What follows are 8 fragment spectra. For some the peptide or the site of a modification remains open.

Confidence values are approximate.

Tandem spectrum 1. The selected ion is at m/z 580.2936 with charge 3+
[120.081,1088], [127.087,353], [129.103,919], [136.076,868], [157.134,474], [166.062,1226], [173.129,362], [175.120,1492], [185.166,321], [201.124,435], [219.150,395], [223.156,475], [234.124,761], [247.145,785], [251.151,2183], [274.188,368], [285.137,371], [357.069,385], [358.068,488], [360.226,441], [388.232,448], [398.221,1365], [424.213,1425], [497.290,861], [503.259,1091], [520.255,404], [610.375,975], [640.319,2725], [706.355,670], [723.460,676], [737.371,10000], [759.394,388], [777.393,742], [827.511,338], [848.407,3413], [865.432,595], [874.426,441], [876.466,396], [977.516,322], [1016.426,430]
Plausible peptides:
1) IHFVLLC[Trioxidation]QPHDNVR, probable, 90%
Backbone bonds with an ion: 12 of 13
Peaks accounted for: 737.371 y(6) | 848.407 y(7)-NH3 | 640.319 y(5) | 251.151 b(2) | 175.120 y(1) | 424.213 y(7)-H2O^2+ | 398.221 b(3) | 503.259 y(4) | 120.081 immonium F | 610.375 b(5) | 497.290 b(4) | 247.145 FV internal | 723.460 b(6) | 865.432 y(7) | 223.156 a(2) | 388.232 y(3) | 1016.426 y(8) | 219.150 FV-CO internal | 285.137 HF internal | 274.188 y(2)

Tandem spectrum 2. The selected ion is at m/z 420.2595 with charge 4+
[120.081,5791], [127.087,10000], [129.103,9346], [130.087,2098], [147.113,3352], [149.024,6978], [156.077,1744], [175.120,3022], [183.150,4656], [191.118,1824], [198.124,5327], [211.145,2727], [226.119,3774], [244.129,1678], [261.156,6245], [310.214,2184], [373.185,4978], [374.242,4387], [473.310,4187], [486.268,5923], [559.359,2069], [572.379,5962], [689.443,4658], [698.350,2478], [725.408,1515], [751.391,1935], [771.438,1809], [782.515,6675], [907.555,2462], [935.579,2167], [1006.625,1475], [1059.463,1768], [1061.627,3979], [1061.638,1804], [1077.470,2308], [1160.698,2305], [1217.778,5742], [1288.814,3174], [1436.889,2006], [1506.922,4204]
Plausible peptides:
1) [Carbamyl]-KAFAHGLKPIVVINK, uncertain, 50%
2) K[Carbamyl]AFAHGLKPIVVINK, outside chance, 30%
3) KAFAHGLK[Carbamyl]PIVVINK, outside chance, 10%
Peaks accounted for for the leading candidate: 129.103 y(1)-H2O | 782.515 y(7) | 261.156 y(2) | 572.379 y(5) | 120.081 immonium F | 1217.778 y(11) | 373.185 b(3)-NH3 | 183.150 PI-CO internal | 374.242 y(3) | 1506.922 y(14) | 473.310 y(4) | 226.119 b(2)-NH3 | 147.113 y(1) | 1288.814 y(12) | 211.145 PI internal | 310.214 PIV internal | 130.087 y(1)-NH3 | 751.391 b(7)-NH3 | 244.129 y(2)-NH3

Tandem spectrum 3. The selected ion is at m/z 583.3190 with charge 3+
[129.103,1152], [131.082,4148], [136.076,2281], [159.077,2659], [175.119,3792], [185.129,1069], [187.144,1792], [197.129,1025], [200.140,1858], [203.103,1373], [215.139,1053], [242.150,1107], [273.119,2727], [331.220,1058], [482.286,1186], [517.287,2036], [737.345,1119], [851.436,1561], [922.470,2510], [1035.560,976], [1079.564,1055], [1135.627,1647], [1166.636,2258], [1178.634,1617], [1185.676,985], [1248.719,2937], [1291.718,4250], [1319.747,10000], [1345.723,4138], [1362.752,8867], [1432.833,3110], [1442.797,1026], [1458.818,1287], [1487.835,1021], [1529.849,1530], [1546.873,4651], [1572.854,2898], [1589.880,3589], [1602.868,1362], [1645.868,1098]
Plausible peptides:
1) SANIALVLYK[Carbamyl]DGERR, favoured, 75%
Peaks accounted for: 1362.752 y(11) | 1291.718 y(10) | 131.082 a(2) | 1345.723 y(11)-NH3 | 175.119 y(1) | 1589.880 y(13) | 1572.854 y(13)-NH3 | 273.119 b(3) | 159.077 b(2) | 136.076 immonium Y | 517.287 y(4) | 1178.634 y(9) | 1458.818 y(12)-NH3 | 185.129 IA internal | 331.220 y(2) | 1079.564 y(8)

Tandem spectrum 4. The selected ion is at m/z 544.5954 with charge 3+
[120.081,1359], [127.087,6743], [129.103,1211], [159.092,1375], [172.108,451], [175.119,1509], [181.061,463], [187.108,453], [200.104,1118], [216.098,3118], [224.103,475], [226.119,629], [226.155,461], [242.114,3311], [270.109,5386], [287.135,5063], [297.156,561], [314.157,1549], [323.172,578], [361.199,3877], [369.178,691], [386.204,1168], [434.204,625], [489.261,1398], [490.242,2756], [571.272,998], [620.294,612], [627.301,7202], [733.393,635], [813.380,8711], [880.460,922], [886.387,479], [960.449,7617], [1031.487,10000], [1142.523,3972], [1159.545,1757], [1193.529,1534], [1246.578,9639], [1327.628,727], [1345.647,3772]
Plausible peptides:
1) DK[Carbamyl]VSQAFWHEWR, favoured, 75%
2) [Carbamyl]-DKVSQAFWHEWR, outside chance, 15%
Peaks accounted for for the leading candidate: 1031.487 y(7) | 1246.578 y(9) | 813.380 y(5) | 960.449 y(6) | 627.301 y(4) | 270.109 b(2)-NH3 | 287.135 b(2) | 361.199 y(2) | 1345.647 y(10) | 216.098 SQ internal | 490.242 y(3) | 1159.545 y(8) | 314.157 y(4)^2+ | 175.119 y(1) | 159.092 immonium W | 120.081 immonium F | 386.204 b(3) | 200.104 QA internal | 571.272 y(8)-H2O^2+ | 1327.628 y(10)-H2O | 369.178 b(3)-NH3 | 434.204 SQAF internal | 187.108 VS internal | 172.108 QA-CO internal

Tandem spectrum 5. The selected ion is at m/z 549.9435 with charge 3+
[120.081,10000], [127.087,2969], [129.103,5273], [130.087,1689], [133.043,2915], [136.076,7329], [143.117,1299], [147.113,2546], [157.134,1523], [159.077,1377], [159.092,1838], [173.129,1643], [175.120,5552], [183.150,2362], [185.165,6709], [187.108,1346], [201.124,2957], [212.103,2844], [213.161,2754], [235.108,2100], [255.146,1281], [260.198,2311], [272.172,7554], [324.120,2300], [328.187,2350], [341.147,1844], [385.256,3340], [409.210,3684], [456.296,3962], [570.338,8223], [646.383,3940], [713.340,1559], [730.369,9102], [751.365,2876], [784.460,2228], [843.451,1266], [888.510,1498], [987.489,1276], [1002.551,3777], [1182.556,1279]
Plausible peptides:
1) LVDFN[Deamidated]GGTLC[Carbamidomethyl]NAIPR, probable, 90%
Backbone bonds with an ion: 9 of 14
Peaks accounted for: 120.081 immonium F | 730.369 y(6) | 570.338 y(5) | 272.172 y(2) | 185.165 a(2) | 175.120 y(1) | 456.296 y(4) | 385.256 y(3) | 133.043 immonium C(cam) | 213.161 b(2) | 328.187 b(3) | 713.340 y(6)-NH3 | 159.077 GT internal | 255.146 y(2)-NH3 | 843.451 y(7)

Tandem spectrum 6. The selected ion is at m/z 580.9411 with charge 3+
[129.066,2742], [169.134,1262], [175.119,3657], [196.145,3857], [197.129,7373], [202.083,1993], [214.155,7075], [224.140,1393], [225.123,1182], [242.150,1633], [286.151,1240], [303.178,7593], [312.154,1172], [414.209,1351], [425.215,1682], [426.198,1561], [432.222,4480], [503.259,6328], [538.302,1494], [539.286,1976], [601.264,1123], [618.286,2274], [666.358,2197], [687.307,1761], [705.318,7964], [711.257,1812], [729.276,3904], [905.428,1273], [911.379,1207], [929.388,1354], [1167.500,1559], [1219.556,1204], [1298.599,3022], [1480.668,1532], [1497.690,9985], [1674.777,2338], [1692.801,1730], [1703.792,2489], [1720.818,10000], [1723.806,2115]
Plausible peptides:
1) QISNLQQSISDAEQR + an aluminium ion in place of three protons (+23.958 Da) (site open), probable, 90%
Peaks accounted for: 303.178 y(2) | 214.155 a(2) | 503.259 y(4) | 432.222 y(3) | 729.276 y(6) | 175.119 y(1) | 1298.599 y(11) | 666.358 b(6)-H2O | 202.083 SN internal | 539.286 b(5)-NH3 | 425.215 b(4)-H2O | 242.150 b(2) | 426.198 b(4)-NH3 | 1167.500 y(10)-H2O | 538.302 b(5)-H2O | 224.140 b(2)-H2O | 929.388 y(8) | 414.209 y(3)-H2O | 286.151 y(2)-NH3 | 911.379 y(8)-H2O | 225.123 b(2)-NH3 | 312.154 b(3)-NH3

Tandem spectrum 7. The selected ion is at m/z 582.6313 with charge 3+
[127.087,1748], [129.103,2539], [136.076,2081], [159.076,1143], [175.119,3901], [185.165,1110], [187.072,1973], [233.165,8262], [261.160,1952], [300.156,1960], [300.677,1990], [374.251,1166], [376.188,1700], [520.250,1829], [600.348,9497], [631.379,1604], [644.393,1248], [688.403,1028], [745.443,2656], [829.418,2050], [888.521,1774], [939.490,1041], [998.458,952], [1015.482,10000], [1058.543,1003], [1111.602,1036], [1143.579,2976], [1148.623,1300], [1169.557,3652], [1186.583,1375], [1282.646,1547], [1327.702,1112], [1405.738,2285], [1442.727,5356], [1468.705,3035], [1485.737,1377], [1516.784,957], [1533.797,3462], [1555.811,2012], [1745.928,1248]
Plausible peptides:
1) FLDALK[Carbamyl]GENDPEAKR, probable, 85%
Backbone bonds with an ion: 8 of 14
Peaks accounted for: 1015.482 y(9) | 600.348 y(5) | 233.165 a(2) | 175.119 y(1) | 1169.557 y(10)-NH3 | 1468.705 y(13)-NH3 | 829.418 y(7) | 300.677 y(5)^2+ | 187.072 DA internal | 300.156 LDA internal | 261.160 b(2) | 376.188 b(3) | 1282.646 y(11)-NH3 | 1485.737 y(13) | 1186.583 y(10) | 374.251 y(3) | 159.076 DA-CO internal | 998.458 y(9)-NH3

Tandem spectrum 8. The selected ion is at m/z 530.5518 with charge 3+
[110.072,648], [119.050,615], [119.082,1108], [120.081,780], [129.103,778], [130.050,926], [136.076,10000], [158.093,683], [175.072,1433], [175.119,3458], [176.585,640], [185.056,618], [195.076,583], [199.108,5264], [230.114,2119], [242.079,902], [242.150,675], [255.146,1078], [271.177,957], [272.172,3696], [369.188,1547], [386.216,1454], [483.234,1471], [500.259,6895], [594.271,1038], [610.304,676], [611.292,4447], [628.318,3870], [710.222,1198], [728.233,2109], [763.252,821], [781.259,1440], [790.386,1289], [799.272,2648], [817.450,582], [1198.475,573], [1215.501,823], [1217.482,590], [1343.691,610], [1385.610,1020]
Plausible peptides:
1) DSGLSEDAYQNNPR and an aluminium ion in place of three protons (+23.958 Da), position not fixed by the fragments, probable, 90%
Peaks accounted for: 136.076 immonium Y | 500.259 y(4) | 611.292 y(5)-NH3 | 628.318 y(5) | 272.172 y(2) | 175.119 y(1) | 799.272 b(8) | 728.233 b(7) | 369.188 y(3)-NH3 | 483.234 y(4)-NH3 | 386.216 y(3) | 781.259 b(8)-H2O | 175.072 a(2) | 710.222 b(7)-H2O | 255.146 y(2)-NH3 | 242.079 b(3)-H2O | 158.093 y(1)-NH3 | 185.056 b(2)-H2O | 1217.482 y(10)

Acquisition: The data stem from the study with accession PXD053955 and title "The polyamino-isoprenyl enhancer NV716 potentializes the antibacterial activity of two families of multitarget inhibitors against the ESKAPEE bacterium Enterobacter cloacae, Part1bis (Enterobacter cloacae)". Organism(s): Enterobacter cloacae. The digest was prepared with trypsin. Acquisition was done on Q Exactive Plus. Processing: isotope clusters collapsed and converted to charge 1; other peaks left as measured.